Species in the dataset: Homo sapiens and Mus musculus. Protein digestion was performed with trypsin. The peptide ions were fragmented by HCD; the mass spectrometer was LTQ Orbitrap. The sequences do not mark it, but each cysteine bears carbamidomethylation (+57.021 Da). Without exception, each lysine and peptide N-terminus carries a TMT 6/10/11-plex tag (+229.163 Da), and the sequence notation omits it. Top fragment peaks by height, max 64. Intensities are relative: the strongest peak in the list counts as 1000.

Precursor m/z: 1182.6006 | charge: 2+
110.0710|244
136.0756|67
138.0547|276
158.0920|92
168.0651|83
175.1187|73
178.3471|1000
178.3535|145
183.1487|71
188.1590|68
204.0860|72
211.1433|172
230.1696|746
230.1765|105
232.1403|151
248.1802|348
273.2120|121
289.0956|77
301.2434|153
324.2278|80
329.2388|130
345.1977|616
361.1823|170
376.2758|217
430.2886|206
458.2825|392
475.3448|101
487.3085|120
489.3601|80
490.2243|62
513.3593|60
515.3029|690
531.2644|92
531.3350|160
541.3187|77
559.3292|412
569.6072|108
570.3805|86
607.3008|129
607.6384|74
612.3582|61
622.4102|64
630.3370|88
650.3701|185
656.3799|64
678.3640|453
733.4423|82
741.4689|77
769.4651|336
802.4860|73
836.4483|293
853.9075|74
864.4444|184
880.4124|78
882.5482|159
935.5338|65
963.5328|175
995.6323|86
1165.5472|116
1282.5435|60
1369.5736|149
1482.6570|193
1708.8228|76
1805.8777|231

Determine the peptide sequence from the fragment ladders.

The precursor has m/z 1182.6006 and charge 2+, which gives a neutral mass of 2363.187 Da.

The y ions, taken from the C-terminus, build up from water plus a proton (19.018):
y1 175.1187: +156.1009 = R
y2 232.1403: +57.0216 = G
y3 361.1823: +129.0420 = E
y4 490.2243: +129.0420 = E
y? 880.4124: +390.1881 = a gap of unknown composition
y? 1282.5435: +402.1311 = a gap of unknown composition
y? 1369.5736: +87.0301 = S
y? 1482.6570: +113.0834 = L/I
y? 1708.8228: +226.1658 = a mass that would fit L/I + L/I
y? 1805.8777: +97.0549 = P
Mass difference, last y ion to MH+: 558.32 = a gap of unknown composition

b-ion ladder, read starting at the N-terminus, from a single proton (1.007):
b1 345.1977: +344.1904 = D with the terminal +229.16
b2 458.2825: +113.0848 = L/I
b3 559.3292: +101.0467 = T
b4 656.3799: +97.0507 = P
b5 769.4651: +113.0852 = L/I
b6 882.5482: +113.0831 = L/I
b7 995.6323: +113.0841 = L/I

The steps fix DLTPLLLS[gap 402.1311][gap 390.1881]EEGR, where a mass stands for residues that they leave open. L is written for L/I.

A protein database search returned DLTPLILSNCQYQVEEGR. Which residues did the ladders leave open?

402.1311 Da is NC[Carbamidomethyl]Q, whose residues add up to 402.132.
390.1881 Da is YQV, whose residues add up to 390.190.
Peptide mass: 2363.199 Da (calculated).

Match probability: 99%
Ion assignments:
| m/z | ion |
|---|---|
| 230.1696 | cleaved tag |
| 345.1977 | b1 |
| 559.3292 | b3 |
| 458.2825 | b2 |
| 769.4651 | b5 |
| 1805.8777 | y15 |
| 430.2886 | a2 |
| 1482.6570 | y12 |
| 361.1823 | y3 |
| 531.3350 | a3 |
| 882.5482 | b6 |
| 232.1403 | y2 |
| 1369.5736 | y11 |
| 158.0920 | y1-NH3 |
| 995.6323 | b7 |
| 324.2278 | PLI internal |
| 880.4124 | y7 |
| 541.3187 | b3-H2O |
| 741.4689 | a5 |
| 1708.8228 | y14 |
| 175.1187 | y1 |
| 136.0756 | imm. Y |
| 656.3799 | b4 |
| 490.2243 | y4 |
| 1282.5435 | y10 |